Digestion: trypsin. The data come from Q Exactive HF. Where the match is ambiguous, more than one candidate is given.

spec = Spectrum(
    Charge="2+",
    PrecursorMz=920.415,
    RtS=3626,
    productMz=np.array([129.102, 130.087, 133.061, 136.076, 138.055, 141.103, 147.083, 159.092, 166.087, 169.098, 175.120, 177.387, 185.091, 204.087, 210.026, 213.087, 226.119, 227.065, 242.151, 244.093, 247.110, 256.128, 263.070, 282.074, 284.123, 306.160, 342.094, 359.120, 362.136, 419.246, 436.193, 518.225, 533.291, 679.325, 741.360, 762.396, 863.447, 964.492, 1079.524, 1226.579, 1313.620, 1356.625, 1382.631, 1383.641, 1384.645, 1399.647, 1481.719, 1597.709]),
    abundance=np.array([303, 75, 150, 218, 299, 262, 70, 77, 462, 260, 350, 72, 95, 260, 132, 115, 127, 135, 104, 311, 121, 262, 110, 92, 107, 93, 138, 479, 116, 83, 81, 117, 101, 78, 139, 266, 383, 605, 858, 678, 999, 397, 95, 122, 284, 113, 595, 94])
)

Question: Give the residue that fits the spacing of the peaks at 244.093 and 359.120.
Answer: The step is 115.027; aspartate (D) has residue mass 115.027 and matches it.

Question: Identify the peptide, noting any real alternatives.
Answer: DQDPASFDTTTQNIMR
Conf.: confident, 99%

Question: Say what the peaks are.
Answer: 1313.62 y11, 1079.52 y9, 1226.58 y10, 964.49 y8, 1481.72 y13, 359.12 b3, 863.45 y7, 175.12 y1, 244.09 b2, 1384.65 y12, 762.40 y6, 141.10 PA-28 internal, 256.13 PAS internal, 169.10 PA internal, 741.36 y13(2+), 342.09 b3-17, 227.07 b2-17, 518.23 PASFD internal, 213.09 DP internal, 284.12 DPA internal, 533.29 y4, 185.09 DP-28 internal, 306.16 y2, 419.25 y3

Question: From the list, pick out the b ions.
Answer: b2 and b3.

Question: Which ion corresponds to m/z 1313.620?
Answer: The signal at m/z 1313.620 corresponds to y11, namely the last 11 residues (SFDTTTQNIMR), charge 1+.

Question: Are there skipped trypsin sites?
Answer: No.

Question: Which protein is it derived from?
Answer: P-type domain-containing protein (DPMN_025947, A0A9D4LRZ4), residues 697 to 712.